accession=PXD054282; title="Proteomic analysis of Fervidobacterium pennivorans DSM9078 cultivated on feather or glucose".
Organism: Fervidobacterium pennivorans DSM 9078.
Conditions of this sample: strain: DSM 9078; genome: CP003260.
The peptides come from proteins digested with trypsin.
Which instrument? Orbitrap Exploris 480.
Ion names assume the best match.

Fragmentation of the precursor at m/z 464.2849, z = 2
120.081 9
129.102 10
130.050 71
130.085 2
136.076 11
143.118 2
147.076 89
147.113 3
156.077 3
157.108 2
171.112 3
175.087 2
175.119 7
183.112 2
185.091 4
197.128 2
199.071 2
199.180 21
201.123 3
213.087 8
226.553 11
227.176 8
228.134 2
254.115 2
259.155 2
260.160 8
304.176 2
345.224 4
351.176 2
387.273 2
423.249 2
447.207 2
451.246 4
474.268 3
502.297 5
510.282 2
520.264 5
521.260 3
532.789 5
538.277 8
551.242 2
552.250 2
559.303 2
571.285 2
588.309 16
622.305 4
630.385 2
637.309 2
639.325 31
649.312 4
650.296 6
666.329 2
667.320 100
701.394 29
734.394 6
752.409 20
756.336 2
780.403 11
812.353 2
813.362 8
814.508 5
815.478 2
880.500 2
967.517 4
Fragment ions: {"175.119": "y1", "345.224": "y3", "474.268": "y4", "588.309": "y5", "701.394": "y6", "227.176": "b2", "157.108": "y1-H2O", "571.285": "y5-NH3", "199.180": "a2"}
Ranking: {"LLINEGIR": "90%"}
Mods: none
Formula: C41H74N12O12
Precursor mass error: +0.4 ppm
Bonds covered: 5 of 7
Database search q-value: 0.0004
Protein: Histone acetyltransferase (Ferpe_0991, H9UC57)
Location: 174-181
Protein's organism: Fervidobacterium pennivorans
Residues the ladder does not order: G6-I7